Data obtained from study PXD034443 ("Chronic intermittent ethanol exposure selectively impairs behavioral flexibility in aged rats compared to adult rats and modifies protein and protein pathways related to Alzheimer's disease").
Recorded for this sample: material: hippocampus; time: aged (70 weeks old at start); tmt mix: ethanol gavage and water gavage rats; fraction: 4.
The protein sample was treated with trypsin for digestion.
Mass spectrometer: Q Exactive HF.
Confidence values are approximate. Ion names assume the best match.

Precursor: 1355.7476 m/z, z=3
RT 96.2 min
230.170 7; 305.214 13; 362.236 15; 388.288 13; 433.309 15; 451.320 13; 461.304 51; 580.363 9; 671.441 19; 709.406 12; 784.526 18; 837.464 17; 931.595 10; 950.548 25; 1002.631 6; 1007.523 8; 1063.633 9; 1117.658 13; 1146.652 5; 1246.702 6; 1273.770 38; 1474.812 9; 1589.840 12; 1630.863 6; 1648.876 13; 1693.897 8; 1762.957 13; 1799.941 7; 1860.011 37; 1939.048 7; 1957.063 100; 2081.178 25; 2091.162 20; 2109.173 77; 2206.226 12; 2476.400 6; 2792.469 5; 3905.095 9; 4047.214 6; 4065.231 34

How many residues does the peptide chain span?
29 amino acid residues.

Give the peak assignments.
| m/z | ion |
|---|---|
| 451.32 | y1 +K[+304.2071] |
| 580.36 | y2 +E |
| 709.41 | y3 +E |
| 837.46 | y4 +Q |
| 950.55 | y5 +L |
| 1063.63 | y6 +I |
| 1273.77 | y8 +PL |
| 1762.96 | y13 |
| 1860.01 | y14 +P |
| 1957.06 | y15 +P |
| 2476.40 | y17 +SK[+304.2071] |
| 362.24 | b1 +[+304.2071]-G |
| 461.30 | b2 +V |
| 671.44 | b4 +PI |
| 784.53 | b5 +I |
| 931.60 | b6 +F |
| 1002.63 | b7 +A |
| 1117.66 | b8 +D |
| 1246.70 | b9 +E |
| 1474.81 | b11 +LD |
| 1589.84 | b12 +D |
| 2109.17 | b14 +SK[+304.2071] |
| 2206.23 | b15 +P |
| 2792.47 | b21 |
| 1648.88 | y12-17 |
| 1939.05 | y15-18 |
| 2091.16 | b14-18 |
| 433.31 | a2 |
| 2081.18 | a14 |
| 4065.23 | p |
| 305.21 | tag ion |

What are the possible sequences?
[+304.2071]-GVPIIFADELDDSK[+304.2071]PPPSSSMPLILQEEK[+304.2071] (99%)